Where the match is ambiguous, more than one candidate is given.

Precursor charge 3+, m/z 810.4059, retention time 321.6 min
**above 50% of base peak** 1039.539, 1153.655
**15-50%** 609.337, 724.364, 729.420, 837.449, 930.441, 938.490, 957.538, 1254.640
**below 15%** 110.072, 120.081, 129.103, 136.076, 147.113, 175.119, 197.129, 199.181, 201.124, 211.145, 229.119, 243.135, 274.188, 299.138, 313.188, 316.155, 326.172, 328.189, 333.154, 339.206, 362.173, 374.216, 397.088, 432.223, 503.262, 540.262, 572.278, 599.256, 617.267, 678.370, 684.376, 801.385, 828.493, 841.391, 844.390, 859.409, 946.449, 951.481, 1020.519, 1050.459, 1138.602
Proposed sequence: KC(triox)HSLIEAFVDVTTLDGYTLR
Confidence: medium
Peak identities: 110.072 -> imm. H | 120.081 -> imm. F | 136.076 -> imm. Y | 175.119 -> y1 | 201.124 -> internal SL | 229.119 -> internal LD | 243.135 -> internal IE | 362.173 -> internal FVD | 599.256 -> b5-H2O | 609.337 -> y5 | 617.267 -> b5 | 724.364 -> y6 | 837.449 -> y7 | 841.391 -> b7-H2O | 859.409 -> b7 | 930.441 -> b8 | 938.490 -> y8 | 1039.539 -> y9 | 1138.602 -> y10

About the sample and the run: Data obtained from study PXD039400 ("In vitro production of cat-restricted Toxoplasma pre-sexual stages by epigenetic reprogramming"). Species listed for the study: Homo sapiens and Toxoplasma gondii RH. The sample: strain: RH AP2XII-1 mAID / AP2XI-2 mAID; material: infected human foreskin fibroblast cells; genotype: AP2XII-1 and AP2XI-2 conditional double knockdown (auxin-inducible degron); treatment: indole-3-acetic acid (AP2 depletion); time: 48 h; medium: DMEM with 10% fetal bovine serum. Proteolytic enzyme: trypsin. Run on Q Exactive HF.